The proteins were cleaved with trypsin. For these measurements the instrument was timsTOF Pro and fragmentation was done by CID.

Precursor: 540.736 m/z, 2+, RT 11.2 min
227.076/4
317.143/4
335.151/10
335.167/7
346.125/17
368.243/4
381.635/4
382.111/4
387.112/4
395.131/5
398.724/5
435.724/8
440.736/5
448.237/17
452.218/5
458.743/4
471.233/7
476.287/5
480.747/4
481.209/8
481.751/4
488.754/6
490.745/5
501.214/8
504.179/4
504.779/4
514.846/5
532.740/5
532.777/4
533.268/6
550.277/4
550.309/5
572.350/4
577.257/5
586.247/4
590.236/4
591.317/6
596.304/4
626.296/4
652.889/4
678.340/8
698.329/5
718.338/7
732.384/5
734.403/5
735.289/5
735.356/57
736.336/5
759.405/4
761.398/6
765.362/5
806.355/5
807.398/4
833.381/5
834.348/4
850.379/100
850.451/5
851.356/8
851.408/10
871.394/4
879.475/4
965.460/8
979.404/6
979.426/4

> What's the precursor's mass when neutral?
In daltons, 1079.457, from (m/z − 1.00728) × 2.

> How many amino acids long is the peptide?
Number of residues: 9.

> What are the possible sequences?
1) TEDGETLC(cam)R (99%)

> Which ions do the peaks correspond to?
y2 at 335.151, y3 at 448.237, y5 at 678.340, y6 at 735.356, y7 at 850.379, y8 at 979.404, b3 at 346.125, y2-H2O at 317.143, y8-H2O^2+ at 481.209

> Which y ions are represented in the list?
y2, y3, y5, y6, y7 and y8.